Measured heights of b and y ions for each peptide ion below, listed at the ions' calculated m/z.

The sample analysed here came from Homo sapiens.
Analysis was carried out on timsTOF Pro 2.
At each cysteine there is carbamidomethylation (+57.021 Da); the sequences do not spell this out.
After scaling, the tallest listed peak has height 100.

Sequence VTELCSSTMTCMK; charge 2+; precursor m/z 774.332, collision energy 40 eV
BEGIN PEAKS
(278.153 48%) = y2
(330.166 58%) = b3
(438.184 75%) = y3
(443.250 44%) = b4
(539.232 46%) = y4
(603.281 39%) = b5
(771.320 63%) = y6
(858.352 46%) = y7
(945.384 35%) = y8
(1105.414 37%) = y9
(1218.499 100%) = y10
(1347.541 34%) = y11
END PEAKS

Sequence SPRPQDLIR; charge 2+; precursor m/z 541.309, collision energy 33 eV
BEGIN PEAKS
(341.193 25%) = b3
(401.287 36%) = y3
(566.305 28%) = b5
(644.373 30%) = y5
(681.331 29%) = b6
(741.425 49%) = y6
(794.416 100%) = b7
(907.500 30%) = b8
END PEAKS

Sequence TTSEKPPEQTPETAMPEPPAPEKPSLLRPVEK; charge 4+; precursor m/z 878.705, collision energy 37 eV
BEGIN PEAKS
(371.193 60%) = b7 2+
(550.267 78%) = b10 2+
(749.357 58%) = b14 2+
(780.959 39%) = y14 2+
(814.877 100%) = b15 2+
(829.485 96%) = y15 2+
(942.533 53%) = y17 2+
(998.479 12%) = b9
(1008.053 57%) = y18 2+
END PEAKS

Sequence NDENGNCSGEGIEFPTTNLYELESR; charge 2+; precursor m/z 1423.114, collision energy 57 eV
BEGIN PEAKS
(633.320 32%) = y5
(796.384 87%) = y6
(804.258 69%) = b7
(1023.511 85%) = y8
(1225.606 59%) = y10
(1322.659 57%) = y11
(1376.502 100%) = b13
(1523.570 54%) = b14
(1598.770 75%) = y13
END PEAKS

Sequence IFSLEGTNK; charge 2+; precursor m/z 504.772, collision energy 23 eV
BEGIN PEAKS
(261.156 21%) = y2
(261.160 32%) = b2
(348.192 9%) = b3
(548.267 14%) = y5
(661.352 21%) = y6
(748.384 100%) = y7
(748.388 82%) = b7
(862.430 7%) = b8
(895.452 27%) = y8
END PEAKS